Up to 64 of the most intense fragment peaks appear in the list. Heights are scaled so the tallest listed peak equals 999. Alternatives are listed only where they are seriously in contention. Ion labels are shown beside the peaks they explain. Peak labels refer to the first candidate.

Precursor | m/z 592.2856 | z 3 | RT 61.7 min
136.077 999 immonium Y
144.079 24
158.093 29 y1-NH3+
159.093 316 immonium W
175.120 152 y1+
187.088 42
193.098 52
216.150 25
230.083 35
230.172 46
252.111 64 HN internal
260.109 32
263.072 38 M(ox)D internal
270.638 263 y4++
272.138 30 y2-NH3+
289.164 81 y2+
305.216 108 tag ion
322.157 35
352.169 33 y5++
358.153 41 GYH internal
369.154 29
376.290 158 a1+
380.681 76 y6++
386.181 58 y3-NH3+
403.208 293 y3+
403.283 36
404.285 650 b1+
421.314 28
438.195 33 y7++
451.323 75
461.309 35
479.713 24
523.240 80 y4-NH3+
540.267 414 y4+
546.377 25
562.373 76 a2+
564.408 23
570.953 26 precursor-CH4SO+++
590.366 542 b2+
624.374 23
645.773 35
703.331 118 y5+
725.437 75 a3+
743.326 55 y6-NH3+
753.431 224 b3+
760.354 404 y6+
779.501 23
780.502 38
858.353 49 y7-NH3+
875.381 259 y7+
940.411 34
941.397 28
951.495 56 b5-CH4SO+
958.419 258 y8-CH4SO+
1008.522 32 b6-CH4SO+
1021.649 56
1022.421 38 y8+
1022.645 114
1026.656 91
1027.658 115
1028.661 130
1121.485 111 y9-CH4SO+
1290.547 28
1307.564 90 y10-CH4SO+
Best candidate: (tmtpro)-VWYM(ox)DGYHNNR - 0.99
Modifications: a TMTpro tag on the N-terminus and oxidation on M4; Formula: C73[13C]7H112N20[15N]2O22S; Calculated mass: 1773.8218 Da; Matched intensity: 83%; Cleavages seen: 10 of 10; Taxon: Mus musculus; Precursor neutral mass: 1773.835 Da

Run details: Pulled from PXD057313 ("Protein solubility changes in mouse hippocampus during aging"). Biological source: Mus musculus. Experimental condition: run type: fraction series; material: hippocampus; fraction: 8. Enzyme: trypsin. Spectra from Orbitrap Exploris 480, fragmentation method HCD.